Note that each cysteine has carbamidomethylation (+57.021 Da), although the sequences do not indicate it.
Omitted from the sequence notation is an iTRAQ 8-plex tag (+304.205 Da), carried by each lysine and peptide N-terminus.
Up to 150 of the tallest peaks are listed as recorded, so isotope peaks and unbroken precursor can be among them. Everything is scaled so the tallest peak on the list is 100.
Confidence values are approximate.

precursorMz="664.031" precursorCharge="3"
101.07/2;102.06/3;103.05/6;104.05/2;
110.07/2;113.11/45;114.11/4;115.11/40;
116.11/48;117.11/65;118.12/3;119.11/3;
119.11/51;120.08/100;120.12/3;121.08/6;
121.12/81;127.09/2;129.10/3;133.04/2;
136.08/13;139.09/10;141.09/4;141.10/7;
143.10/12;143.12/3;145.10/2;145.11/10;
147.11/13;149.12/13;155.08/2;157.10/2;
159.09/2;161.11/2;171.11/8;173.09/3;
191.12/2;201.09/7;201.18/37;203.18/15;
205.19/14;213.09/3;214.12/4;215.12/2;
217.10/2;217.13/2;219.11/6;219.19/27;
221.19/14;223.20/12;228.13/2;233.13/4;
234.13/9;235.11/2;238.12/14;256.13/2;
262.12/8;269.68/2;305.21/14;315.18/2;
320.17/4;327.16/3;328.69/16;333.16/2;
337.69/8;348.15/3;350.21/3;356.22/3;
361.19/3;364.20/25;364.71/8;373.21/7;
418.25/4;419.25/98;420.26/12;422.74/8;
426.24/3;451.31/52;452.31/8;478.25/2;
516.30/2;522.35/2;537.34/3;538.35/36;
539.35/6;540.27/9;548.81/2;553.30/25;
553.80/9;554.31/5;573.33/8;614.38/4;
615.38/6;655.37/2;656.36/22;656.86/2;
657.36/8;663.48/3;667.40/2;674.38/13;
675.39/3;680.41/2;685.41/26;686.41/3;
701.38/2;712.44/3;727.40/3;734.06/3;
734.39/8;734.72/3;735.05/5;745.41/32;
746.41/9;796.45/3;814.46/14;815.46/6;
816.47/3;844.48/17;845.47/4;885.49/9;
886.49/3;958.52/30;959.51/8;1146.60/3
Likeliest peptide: NPGTAVNFAEFSK
Estimated confidence: almost certain
Modifications: only the fixed ones | Elemental formula: C76[13C]14H140N22[15N]2O26 | Matched intensity: 61% | Bonds covered: 12 of 12 | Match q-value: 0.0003 | Protein: High mobility group protein B2 (HMGB2a, X2BZR8) | Species: Ctenopharyngodon idella | Neutral mass: 1989.071 Da
Assignments: 419.25 = b1 | 121.12 = reporter | 117.11 = reporter | 451.31 = y1 | 119.11 = reporter | 116.11 = reporter | 113.11 = reporter | 115.11 = reporter | 538.35 = y2 | 745.41 = b5 | 958.52 = b7 | 685.41 = y3 | 656.36 = b4-H2O | 844.48 = b6 | 814.46 = y4 | 305.21 = intact tag | 238.12 = PGT-H2O internal | 674.38 = b4 | 420.26 = b1 M+1 | 885.49 = y5 | 540.27 = PGTAVN internal | 746.41 = b5 M+1 | 171.11 = AV internal | 262.12 = NF internal | 573.33 = b3 | 657.36 = b4-H2O M+1 | 452.31 = y1 M+1 | 201.09 = AE internal | 219.11 = FA internal | 539.35 = y2 M+1 | 815.46 = y4 M+1 | 214.12 = VN internal | 114.11 = reporter | 102.06 = immonium E | 173.09 = TA internal | 143.12 = AV-CO internal | 727.40 = b5-H2O | 120.12 = reporter | 686.41 = y3 M+1 | 118.12 = reporter | 327.16 = PGTA internal | 796.45 = y4-H2O | 675.39 = b4 M+1 | 1146.60 = y7 | 816.47 = y4 M+2 | 348.15 = FAE internal | 119.11 = reporter | 886.49 = y5 M+1 | 516.30 = b2 | 667.40 = y3-H2O | 191.12 = FA-CO internal | 217.10 = FS-H2O internal | 333.16 = NFA internal | 127.09 = PG-CO internal | 256.13 = PGT internal | 235.11 = FS internal | 269.68 = y2^2 | 155.08 = PG internal

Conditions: Proteins were digested with trypsin. Acquisition instrument: Q Exactive.